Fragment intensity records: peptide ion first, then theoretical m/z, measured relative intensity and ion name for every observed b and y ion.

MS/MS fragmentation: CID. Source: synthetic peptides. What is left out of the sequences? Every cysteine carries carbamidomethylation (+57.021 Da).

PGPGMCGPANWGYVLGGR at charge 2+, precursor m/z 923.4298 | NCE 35
289.162 98 y3
309.156 24 b4
402.246 105 y4
440.196 85 b5
501.314 142 y5
511.264 126 y9(2+)
595.309 39 y11(2+)
600.227 129 b6
657.248 66 b7
664.378 296 y6
703.835 157 y13(2+)
721.399 442 y7
754.301 53 b8
769.356 96 y14(2+)
797.866 131 y15(2+)
825.338 338 b9
846.393 999 y16(2+)
874.903 275 y17(2+)
907.478 351 y8
939.381 93 b10
1021.521 251 y9
1092.558 52 y10
1125.460 100 b11
1182.482 51 b12
1189.611 364 y11
1246.633 673 y12
1345.545 76 b13
1406.663 402 y13
1444.614 168 b14
1537.704 62 y14
1557.698 111 b15
1594.725 34 y15
1614.719 15 b16
1671.741 73 b17
1748.800 6 y17

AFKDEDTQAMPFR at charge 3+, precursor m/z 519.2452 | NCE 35
174.108 3 b3(2+)
175.119 32 y1
210.124 74 y3(2+)
219.113 46 b2
275.644 76 y4(2+)
296.142 6 b5(2+)
311.163 34 y5(2+)
322.187 25 y2
347.208 75 b3
353.656 15 b6(2+)
375.192 209 y6(2+)
404.180 97 b7(2+)
419.240 999 y3
425.716 52 y7(2+)
462.235 38 b4
468.209 556 b8(2+)
483.229 56 y8(2+)
503.727 565 b9(2+)
550.281 480 y4
569.248 465 b10(2+)
591.277 37 b5
605.264 36 y10(2+)
617.774 23 b11(2+)
621.318 663 y5
669.311 237 y11(2+)
691.308 19 b12(2+)
706.304 53 b6
742.846 21 y12(2+)
749.376 48 y6
807.352 131 b7
850.424 6 y7
935.411 48 b8
1006.448 114 b9
1137.488 15 b10

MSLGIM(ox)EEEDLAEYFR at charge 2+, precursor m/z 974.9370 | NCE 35
322.187 199 y2
332.164 19 b3
389.185 28 b4
485.251 593 y3
502.269 101 b5
521.746 8 y8(2+)
586.267 13 y9(2+)
614.293 655 y4
649.305 63 b6
685.330 634 y5
724.306 146 y11(2+)
778.347 65 b7
780.848 52 y12(2+)
798.414 395 y6
809.359 127 y13(2+)
865.901 999 y14(2+)
907.390 73 b8
909.417 175 y15(2+)
913.441 337 y7
1036.433 82 b9
1042.484 343 y8
1151.459 226 b10
1171.527 348 y9
1264.544 141 b11
1300.569 497 y10
1335.581 200 b12
1447.605 741 y11
1464.623 197 b13
1560.689 68 y12
1617.710 177 y13
1627.687 164 b14
1730.794 10 y14
1774.755 131 b15
1817.826 1 y15

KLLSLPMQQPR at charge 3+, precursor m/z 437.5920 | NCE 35
136.589 3 y2(2+)
175.119 34 y1
178.139 1 b3(2+)
200.619 8 y3(2+)
242.186 20 b2
264.648 63 y4(2+)
272.172 162 y2
278.197 4 b5(2+)
326.723 260 b6(2+)
330.168 10 y5(2+)
355.270 66 b3
378.695 999 y6(2+)
392.243 94 b7(2+)
400.230 307 y3
442.302 50 b4
456.273 133 b8(2+)
478.753 72 y8(2+)
520.302 158 b9(2+)
528.289 423 y4
535.295 39 y9(2+)
555.386 638 b5
591.837 57 y10(2+)
652.439 75 b6
659.329 77 y5
756.382 52 y6
783.480 61 b7
869.466 1 y7
911.538 7 b8
956.498 1 y8
1039.597 1 b9

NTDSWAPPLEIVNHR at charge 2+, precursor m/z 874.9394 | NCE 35
312.178 11 y2
331.125 7 b3
418.157 9 b4
426.221 31 y3
440.754 2 y7(2+)
489.280 8 y8(2+)
525.289 45 y4
537.806 100 y9(2+)
573.325 29 y10(2+)
604.236 20 b5
638.373 70 y5
666.365 34 y11(2+)
675.273 97 b6
709.881 170 y12(2+)
767.394 76 y13(2+)
767.416 76 y6
772.326 6 b7
787.884 4 b14(2+)
869.379 1 b8
880.500 5 y7
977.553 55 y8
982.463 8 b9
1074.605 999 y9
1111.505 27 b10
1145.643 189 y10
1224.589 11 b11
1323.658 10 b12
1331.722 24 y11
1418.754 7 y12
1437.701 4 b13
1533.781 4 y13
1574.760 11 b14

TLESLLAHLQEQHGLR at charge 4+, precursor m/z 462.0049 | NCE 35
144.605 3 y2(2+)
173.116 16 y3(2+)
175.119 7 y1
204.119 1 y5(3+)
215.139 999 b2
241.645 24 y4(2+)
247.133 1 y6(3+)
288.203 18 y2
289.819 1 y7(3+)
327.514 8 y8(3+)
344.182 104 b3
345.224 74 y3
370.196 19 y6(2+)
373.200 76 y9(3+)
431.214 25 b4
433.243 18 b8(2+)
434.574 317 y11(3+)
482.283 52 y4
489.785 3 b9(2+)
490.767 40 y8(2+)
500.932 14 b13(3+)
553.814 16 b10(2+)
557.634 44 b15(3+)
559.297 194 y9(2+)
581.988 812 y15(3+)
594.815 201 y10(2+)
610.342 29 y5
618.335 64 b11(2+)
651.357 278 y11(2+)
657.382 14 b6
682.364 4 b12(2+)
707.899 169 y12(2+)
728.419 20 b7
739.385 13 y6
751.415 139 y13(2+)
779.405 1 b14(2+)
815.937 12 y14(2+)
865.478 6 b8
867.443 4 y7
978.562 1 b9
980.527 4 y8
1106.620 1 b10
1117.586 1 y9

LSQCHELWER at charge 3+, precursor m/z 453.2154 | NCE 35
175.119 22 y1
201.123 86 b2
245.624 6 y3(2+)
302.166 4 y4(2+)
304.162 27 y2
313.639 15 b5(2+)
329.182 3 b3
366.687 6 y5(2+)
378.161 33 b6(2+)
434.703 19 b7(2+)
435.217 88 y6(2+)
489.213 5 b4
490.241 92 y3
515.232 110 y7(2+)
527.742 8 b8(2+)
579.261 201 y8(2+)
592.264 15 b9(2+)
603.325 46 y4
622.777 999 y9(2+)
626.271 10 b5
732.367 24 y5
755.314 11 b6
868.398 5 b7
869.426 10 y6
1029.457 3 y7
1054.477 1 b8

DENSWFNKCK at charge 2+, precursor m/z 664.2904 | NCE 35
245.077 121 b2
307.143 266 y2
359.120 71 b3
435.238 100 y3
446.152 118 b4
485.234 98 y7(2+)
511.222 18 b8(2+)
542.256 854 y8(2+)
549.281 290 y4
591.238 9 b9(2+)
606.777 999 y9(2+)
632.231 61 b5
696.350 608 y5
779.299 39 b6
882.429 413 y6
893.342 25 b7
969.461 316 y7
1021.437 27 b8
1083.504 120 y8
1181.468 130 b9
1212.547 1 y9

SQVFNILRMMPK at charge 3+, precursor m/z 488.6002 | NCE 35
147.113 6 y1
188.107 5 y3(2+)
216.098 135 b2
244.166 11 y2
315.166 35 b3
331.677 6 y5(2+)
375.206 23 y3
388.219 12 y6(2+)
462.235 15 b4
479.777 161 b8(2+)
501.783 31 y8(2+)
506.247 6 y4
545.297 3 b9(2+)
575.317 320 y9(2+)
576.278 43 b5
610.818 10 b10(2+)
624.851 999 y10(2+)
659.344 7 b11(2+)
662.348 3 y5
688.881 19 y11(2+)
689.362 16 b6
775.432 3 y6
802.446 2 b7
888.516 3 y7
958.547 1 b8
1002.559 1 y8

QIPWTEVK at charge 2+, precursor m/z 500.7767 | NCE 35
147.113 5 y1
242.150 162 b2
246.181 37 y2
339.203 2 b3
375.224 29 y3
380.205 999 y6(2+)
476.271 46 y4
525.282 1 b4
626.330 1 b5
662.351 27 y5
755.372 18 b6
759.404 600 y6
854.441 6 b7
872.488 4 y7

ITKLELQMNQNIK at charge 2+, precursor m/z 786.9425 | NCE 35
260.197 50 y2
343.234 98 b3
374.195 87 y6(2+)
374.240 87 y3
438.224 258 y7(2+)
456.318 310 b4
479.276 30 b8(2+)
502.298 146 y4
536.297 57 b9(2+)
559.287 96 y9(2+)
585.361 289 b5
600.326 60 b10(2+)
616.341 390 y5
657.348 92 b11(2+)
679.877 999 y11(2+)
698.445 428 b6
713.890 157 b12(2+)
730.401 386 y12(2+)
747.382 644 y6
826.503 224 b7
875.440 550 y7
957.544 238 b8
988.524 783 y8
1071.587 161 b9
1117.567 847 y9
1199.645 104 b10
1230.651 656 y10
1313.688 106 b11
1358.746 75 y11
1426.772 203 b12
1459.794 3 y12